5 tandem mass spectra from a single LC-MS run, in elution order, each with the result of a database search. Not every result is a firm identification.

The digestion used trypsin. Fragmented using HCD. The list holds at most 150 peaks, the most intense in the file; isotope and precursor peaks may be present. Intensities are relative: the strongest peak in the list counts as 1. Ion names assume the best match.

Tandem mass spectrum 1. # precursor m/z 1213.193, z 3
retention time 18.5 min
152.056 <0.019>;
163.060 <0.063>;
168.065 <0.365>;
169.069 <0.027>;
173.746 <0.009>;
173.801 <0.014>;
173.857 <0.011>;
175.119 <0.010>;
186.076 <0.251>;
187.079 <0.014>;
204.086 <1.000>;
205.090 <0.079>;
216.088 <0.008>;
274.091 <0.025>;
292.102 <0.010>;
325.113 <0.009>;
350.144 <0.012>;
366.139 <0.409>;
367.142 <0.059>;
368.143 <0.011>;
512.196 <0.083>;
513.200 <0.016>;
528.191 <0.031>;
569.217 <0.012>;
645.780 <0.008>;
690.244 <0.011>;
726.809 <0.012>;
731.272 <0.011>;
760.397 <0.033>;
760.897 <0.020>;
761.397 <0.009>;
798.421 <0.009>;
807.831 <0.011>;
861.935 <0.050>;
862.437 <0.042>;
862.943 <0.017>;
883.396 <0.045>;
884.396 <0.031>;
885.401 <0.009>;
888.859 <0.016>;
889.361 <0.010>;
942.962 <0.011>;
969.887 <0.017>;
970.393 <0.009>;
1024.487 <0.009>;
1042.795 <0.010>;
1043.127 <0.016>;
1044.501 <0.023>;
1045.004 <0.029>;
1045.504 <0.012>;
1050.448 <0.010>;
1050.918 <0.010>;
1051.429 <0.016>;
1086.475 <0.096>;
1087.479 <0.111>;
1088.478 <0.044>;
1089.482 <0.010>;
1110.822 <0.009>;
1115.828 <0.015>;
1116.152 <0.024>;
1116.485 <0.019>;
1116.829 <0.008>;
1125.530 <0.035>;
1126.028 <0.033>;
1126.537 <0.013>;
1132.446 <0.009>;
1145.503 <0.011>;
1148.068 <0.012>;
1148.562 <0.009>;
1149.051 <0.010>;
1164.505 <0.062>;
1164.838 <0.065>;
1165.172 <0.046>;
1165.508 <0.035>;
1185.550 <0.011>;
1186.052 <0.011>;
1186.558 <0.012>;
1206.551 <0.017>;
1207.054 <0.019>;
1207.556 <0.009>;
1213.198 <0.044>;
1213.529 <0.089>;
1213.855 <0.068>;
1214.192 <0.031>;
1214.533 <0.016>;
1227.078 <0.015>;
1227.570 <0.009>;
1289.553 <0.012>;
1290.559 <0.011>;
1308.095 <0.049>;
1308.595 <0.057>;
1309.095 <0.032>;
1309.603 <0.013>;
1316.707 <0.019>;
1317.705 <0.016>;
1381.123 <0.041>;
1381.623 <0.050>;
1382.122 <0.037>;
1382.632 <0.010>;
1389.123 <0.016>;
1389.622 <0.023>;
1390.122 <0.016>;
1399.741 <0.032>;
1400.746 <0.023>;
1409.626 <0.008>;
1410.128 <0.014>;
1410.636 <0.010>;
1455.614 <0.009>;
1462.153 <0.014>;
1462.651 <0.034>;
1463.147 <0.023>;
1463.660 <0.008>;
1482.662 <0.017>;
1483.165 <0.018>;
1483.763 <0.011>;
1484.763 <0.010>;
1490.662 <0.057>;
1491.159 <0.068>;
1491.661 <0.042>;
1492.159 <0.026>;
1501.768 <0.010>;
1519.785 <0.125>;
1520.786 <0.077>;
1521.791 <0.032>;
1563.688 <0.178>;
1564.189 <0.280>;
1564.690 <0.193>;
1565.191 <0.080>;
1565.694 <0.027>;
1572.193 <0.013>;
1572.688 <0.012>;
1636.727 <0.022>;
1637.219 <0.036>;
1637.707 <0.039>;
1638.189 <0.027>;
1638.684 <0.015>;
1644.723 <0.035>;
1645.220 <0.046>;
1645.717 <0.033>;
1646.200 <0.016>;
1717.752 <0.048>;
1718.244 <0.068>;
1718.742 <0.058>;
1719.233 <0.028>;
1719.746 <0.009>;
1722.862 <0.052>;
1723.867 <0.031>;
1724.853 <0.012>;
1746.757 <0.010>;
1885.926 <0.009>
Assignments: no assignments
Candidate sequences: no confident match
Precursor neutral mass: 3636.557 Da

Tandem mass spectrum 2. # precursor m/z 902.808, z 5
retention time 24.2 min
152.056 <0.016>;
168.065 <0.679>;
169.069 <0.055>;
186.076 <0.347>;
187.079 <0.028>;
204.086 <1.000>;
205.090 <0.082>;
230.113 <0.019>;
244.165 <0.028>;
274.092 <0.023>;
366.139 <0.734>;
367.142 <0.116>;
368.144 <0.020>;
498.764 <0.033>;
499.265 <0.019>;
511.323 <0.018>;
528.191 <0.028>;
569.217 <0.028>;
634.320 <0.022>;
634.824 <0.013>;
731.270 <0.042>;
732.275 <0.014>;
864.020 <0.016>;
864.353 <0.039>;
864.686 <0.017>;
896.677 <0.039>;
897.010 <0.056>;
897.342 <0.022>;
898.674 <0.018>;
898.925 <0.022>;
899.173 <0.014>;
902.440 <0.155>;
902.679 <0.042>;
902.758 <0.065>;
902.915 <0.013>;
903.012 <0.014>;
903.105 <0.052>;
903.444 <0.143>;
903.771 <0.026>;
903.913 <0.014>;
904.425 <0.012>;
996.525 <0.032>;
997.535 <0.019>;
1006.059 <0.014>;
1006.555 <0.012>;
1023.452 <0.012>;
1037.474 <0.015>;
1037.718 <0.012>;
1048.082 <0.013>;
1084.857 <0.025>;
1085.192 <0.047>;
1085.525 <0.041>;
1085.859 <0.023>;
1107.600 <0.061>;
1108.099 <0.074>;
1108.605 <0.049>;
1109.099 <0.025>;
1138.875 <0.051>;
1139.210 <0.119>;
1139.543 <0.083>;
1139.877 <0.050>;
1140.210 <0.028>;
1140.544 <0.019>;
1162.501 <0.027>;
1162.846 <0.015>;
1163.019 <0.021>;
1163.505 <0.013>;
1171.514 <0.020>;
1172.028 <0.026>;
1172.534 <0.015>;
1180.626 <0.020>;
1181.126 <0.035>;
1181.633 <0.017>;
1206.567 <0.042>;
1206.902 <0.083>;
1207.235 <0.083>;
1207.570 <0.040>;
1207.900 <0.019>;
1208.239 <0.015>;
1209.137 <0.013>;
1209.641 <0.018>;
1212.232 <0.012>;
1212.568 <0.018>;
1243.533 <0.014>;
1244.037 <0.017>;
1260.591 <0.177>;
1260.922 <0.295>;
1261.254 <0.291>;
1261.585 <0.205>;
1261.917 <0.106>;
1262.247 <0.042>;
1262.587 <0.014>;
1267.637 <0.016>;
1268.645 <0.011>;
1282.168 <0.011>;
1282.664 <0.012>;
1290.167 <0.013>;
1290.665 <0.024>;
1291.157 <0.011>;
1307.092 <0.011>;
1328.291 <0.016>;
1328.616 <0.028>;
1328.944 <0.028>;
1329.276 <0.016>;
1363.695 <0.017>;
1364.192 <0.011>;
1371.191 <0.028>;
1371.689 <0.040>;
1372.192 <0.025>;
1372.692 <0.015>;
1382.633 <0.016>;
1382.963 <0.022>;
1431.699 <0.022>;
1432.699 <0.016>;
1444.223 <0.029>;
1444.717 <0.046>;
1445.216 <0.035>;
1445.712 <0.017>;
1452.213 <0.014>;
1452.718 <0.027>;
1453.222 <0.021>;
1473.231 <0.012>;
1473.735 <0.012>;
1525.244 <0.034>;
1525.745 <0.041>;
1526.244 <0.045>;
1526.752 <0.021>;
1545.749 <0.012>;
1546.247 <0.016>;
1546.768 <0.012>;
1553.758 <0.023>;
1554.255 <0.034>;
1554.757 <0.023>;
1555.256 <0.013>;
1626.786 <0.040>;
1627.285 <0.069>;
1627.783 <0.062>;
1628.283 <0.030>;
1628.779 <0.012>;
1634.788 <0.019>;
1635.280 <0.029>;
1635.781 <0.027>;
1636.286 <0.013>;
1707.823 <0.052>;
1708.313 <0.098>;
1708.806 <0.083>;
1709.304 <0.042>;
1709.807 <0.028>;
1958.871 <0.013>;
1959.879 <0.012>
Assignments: no assignments
Candidate sequences: not identified
Precursor neutral mass: 4509.004 Da

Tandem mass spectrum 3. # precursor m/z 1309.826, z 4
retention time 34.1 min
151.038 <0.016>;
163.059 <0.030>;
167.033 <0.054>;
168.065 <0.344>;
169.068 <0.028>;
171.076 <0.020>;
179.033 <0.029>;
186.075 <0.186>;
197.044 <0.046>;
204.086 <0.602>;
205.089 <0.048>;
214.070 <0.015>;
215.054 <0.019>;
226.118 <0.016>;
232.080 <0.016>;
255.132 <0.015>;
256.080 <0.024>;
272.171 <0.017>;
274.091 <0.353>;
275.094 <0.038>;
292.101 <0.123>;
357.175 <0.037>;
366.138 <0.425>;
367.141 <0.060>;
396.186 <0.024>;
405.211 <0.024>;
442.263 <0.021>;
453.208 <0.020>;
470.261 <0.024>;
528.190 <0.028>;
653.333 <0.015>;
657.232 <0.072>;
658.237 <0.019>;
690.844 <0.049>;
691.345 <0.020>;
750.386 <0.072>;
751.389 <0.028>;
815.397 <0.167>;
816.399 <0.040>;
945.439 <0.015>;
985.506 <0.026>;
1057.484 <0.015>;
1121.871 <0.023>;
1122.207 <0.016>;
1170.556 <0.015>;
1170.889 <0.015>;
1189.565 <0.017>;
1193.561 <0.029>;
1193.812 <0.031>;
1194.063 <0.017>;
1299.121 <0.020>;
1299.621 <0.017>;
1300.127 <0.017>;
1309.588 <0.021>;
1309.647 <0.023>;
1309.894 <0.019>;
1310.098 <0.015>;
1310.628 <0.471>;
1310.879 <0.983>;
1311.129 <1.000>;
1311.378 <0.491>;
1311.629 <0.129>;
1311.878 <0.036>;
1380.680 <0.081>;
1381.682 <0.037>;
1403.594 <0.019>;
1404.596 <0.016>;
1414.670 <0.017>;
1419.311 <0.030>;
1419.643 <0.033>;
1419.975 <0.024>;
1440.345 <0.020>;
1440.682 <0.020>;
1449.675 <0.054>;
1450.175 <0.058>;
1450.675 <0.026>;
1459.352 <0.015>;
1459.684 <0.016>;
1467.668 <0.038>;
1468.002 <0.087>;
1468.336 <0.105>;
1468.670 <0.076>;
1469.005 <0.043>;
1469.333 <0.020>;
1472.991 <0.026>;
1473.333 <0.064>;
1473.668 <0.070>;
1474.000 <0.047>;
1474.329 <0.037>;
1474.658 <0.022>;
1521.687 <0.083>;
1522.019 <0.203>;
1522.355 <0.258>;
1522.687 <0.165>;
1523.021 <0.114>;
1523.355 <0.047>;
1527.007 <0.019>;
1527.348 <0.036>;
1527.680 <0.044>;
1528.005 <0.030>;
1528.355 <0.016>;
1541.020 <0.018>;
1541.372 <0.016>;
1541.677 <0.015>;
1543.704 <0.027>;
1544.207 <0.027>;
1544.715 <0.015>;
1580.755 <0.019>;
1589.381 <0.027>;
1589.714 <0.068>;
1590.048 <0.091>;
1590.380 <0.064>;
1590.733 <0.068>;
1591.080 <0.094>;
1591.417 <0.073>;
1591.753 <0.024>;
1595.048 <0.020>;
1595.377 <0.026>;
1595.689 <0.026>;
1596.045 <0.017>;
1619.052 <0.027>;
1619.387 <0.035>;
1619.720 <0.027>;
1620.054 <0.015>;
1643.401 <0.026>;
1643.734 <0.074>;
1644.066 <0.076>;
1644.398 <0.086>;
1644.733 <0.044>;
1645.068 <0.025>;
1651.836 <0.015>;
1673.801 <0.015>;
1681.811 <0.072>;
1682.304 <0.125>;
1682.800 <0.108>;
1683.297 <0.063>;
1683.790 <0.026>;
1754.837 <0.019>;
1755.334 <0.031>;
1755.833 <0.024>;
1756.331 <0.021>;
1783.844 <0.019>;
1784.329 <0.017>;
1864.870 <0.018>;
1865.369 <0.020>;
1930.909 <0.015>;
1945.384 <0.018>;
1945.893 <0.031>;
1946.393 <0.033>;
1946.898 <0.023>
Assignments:
653.333  y6
750.386  y7
1057.484  y9
1403.594  y13
405.211  b3
985.506  b18-H2O(2+)
168.065  HexNAc-2H2O
186.075  HexNAc-H2O
204.086  HexNAc
366.138  HexHexNAc
528.190  Hex2HexNAc
1681.811  Y1(2+)
1754.837  Y1+Fuc(2+)
1945.384  Y4(2+)
169.068  HexNAc-2H2O iso1
205.089  HexNAc iso1
367.141  HexHexNAc iso1
751.389  y7 iso1
1404.596  y13 iso1
1682.304  Y1(2+) iso1
1682.800  Y1(2+) iso2
1683.297  Y1(2+) iso3
1755.334  Y1+Fuc(2+) iso1
1755.833  Y1+Fuc(2+) iso2
1756.331  Y1+Fuc(2+) iso3
1945.893  Y4(2+) iso1
1946.393  Y4(2+) iso2
1946.898  Y4(2+) iso3
Candidate sequences: {"YIQVVYLHNNNISVVGSSDFC[+57.0215]PPGHNTK with an N-glycan of about 2077 Da, composition not settled": 0.90}
Precursor neutral mass: 5235.275 Da

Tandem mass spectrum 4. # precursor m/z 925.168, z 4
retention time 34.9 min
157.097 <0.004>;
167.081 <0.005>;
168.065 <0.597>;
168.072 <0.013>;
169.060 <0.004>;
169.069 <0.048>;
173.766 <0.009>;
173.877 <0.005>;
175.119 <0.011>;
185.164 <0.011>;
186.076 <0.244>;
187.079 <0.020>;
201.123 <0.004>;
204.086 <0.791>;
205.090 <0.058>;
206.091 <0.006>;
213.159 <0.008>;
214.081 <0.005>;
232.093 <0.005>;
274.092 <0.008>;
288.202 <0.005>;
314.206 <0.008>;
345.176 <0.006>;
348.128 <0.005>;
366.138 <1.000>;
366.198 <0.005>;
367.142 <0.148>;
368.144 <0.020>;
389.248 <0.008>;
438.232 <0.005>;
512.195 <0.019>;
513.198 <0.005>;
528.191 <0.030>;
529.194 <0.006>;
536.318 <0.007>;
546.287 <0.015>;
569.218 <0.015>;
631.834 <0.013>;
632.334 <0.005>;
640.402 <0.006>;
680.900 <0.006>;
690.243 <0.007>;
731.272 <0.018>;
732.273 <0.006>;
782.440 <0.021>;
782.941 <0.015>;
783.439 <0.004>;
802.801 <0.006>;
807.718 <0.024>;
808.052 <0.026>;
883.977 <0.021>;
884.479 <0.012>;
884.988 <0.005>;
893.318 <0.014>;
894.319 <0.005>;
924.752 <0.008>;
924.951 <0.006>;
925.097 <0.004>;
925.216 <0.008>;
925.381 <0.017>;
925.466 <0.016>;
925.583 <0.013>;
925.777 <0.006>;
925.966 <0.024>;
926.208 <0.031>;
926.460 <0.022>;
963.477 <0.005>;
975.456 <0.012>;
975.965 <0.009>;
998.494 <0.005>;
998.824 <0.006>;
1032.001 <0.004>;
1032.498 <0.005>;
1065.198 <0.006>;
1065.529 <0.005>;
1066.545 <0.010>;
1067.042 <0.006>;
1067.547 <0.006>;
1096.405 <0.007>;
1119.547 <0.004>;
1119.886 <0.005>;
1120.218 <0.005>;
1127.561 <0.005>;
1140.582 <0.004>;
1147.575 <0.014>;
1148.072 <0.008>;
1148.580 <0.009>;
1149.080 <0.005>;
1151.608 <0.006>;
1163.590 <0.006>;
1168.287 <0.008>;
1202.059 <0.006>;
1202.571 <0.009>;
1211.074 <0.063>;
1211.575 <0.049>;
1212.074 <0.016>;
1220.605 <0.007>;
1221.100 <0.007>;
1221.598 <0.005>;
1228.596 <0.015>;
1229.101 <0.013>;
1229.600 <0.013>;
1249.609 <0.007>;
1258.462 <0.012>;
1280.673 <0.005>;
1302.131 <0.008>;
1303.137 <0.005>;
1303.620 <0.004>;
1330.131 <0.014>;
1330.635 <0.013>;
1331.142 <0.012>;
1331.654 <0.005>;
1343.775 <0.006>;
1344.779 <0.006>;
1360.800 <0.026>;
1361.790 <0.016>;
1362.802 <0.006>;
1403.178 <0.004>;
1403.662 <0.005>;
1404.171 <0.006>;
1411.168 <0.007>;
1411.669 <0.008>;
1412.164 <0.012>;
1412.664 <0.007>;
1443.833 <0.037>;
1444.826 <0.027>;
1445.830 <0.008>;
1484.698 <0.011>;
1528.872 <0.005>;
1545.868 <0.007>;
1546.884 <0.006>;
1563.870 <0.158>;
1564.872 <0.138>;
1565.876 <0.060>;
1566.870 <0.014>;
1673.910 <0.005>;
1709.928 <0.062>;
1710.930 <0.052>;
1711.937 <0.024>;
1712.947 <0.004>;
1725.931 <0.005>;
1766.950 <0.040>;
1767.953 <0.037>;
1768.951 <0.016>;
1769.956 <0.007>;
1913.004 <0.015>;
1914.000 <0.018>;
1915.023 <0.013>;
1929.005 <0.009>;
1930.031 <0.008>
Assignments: no assignments
Candidate sequences: no peptide assigned
Precursor neutral mass: 3696.643 Da

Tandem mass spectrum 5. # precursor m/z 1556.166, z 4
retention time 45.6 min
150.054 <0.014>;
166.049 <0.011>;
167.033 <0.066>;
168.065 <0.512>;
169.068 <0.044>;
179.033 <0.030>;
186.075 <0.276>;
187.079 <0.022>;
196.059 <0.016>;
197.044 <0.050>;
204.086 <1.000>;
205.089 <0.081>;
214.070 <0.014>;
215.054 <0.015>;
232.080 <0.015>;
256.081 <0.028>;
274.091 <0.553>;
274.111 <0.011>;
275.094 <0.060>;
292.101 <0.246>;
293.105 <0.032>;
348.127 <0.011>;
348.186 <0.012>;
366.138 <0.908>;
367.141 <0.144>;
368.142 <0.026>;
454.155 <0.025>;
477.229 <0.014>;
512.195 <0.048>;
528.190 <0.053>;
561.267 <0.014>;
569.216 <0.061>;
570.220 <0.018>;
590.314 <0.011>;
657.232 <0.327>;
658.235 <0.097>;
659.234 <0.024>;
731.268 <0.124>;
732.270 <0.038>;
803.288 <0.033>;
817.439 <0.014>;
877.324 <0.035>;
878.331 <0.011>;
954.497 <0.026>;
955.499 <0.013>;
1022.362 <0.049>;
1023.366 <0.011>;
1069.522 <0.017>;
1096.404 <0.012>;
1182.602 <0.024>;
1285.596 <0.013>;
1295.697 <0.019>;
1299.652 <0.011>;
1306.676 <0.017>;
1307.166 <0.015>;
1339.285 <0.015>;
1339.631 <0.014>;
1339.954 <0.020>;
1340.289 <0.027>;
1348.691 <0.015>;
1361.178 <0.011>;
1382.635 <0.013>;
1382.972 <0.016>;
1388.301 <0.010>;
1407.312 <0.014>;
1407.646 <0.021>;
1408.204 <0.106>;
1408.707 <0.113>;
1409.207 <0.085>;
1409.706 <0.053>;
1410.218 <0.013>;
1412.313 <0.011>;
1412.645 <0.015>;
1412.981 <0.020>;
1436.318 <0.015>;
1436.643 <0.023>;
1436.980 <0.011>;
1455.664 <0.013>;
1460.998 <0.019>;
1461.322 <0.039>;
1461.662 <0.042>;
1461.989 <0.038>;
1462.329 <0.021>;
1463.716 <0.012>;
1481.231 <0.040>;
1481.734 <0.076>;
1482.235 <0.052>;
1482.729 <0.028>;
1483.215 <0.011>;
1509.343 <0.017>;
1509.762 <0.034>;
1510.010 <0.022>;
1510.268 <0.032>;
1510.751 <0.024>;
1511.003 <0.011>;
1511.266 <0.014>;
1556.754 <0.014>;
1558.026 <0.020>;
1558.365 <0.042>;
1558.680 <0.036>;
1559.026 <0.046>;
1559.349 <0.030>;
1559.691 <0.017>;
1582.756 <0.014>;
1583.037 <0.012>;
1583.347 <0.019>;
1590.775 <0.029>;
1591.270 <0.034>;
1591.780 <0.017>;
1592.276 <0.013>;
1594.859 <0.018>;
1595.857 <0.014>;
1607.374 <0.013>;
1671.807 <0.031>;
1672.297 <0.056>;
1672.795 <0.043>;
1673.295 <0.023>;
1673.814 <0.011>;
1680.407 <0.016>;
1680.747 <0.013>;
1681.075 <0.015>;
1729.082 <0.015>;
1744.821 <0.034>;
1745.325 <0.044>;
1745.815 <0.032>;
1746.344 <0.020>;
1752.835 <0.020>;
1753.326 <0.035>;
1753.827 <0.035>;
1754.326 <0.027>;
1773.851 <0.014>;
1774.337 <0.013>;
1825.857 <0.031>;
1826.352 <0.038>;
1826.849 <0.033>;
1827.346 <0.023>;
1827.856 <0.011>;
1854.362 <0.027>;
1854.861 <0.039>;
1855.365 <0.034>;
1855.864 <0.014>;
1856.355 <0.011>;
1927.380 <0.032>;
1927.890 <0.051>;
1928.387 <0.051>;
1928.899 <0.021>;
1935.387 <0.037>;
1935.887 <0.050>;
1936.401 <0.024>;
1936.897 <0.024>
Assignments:
348.186  y3
477.229  y4
590.314  y5
817.439  y7
954.497  y8
1069.522  y9
1182.602  y10
1295.697  y11
1594.859  y13
561.267  b5
168.065  HexNAc-2H2O
186.075  HexNAc-H2O
204.086  HexNAc
274.091  NeuAc-H2O
292.101  NeuAc
366.138  HexHexNAc
512.195  HexHexNAcFuc
528.190  Hex2HexNAc
657.232  HexHexNAcNeuAc
1306.676  Y0(2+)
1408.204  Y1(2+)
1481.231  Y1+Fuc(2+)
1509.762  Y2(2+)
1590.775  Y3(2+)
1671.807  Y4(2+)
1752.835  Y5(2+)
169.068  HexNAc-2H2O iso1
187.079  HexNAc-H2O iso1
205.089  HexNAc iso1
275.094  NeuAc-H2O iso1
293.105  NeuAc iso1
367.141  HexHexNAc iso1
368.142  HexHexNAc iso2
658.235  HexHexNAcNeuAc iso1
659.234  HexHexNAcNeuAc iso2
955.499  y8 iso1
1307.166  Y0(2+) iso1
1408.707  Y1(2+) iso1
1409.207  Y1(2+) iso2
1409.706  Y1(2+) iso3
1481.734  Y1+Fuc(2+) iso1
1482.235  Y1+Fuc(2+) iso2
1482.729  Y1+Fuc(2+) iso3
1510.268  Y2(2+) iso1
1591.270  Y3(2+) iso1
1591.780  Y3(2+) iso2
1592.276  Y3(2+) iso3
1595.857  y13 iso1
1672.297  Y4(2+) iso1
1672.795  Y4(2+) iso2
1673.295  Y4(2+) iso3
1753.326  Y5(2+) iso1
1753.827  Y5(2+) iso2
1754.326  Y5(2+) iso3
Candidate sequences: {"AFENVTDLQWLILDHNLLENSK carrying about 3609 Da of N-glycan of unsettled composition": 0.90}
Precursor neutral mass: 6220.635 Da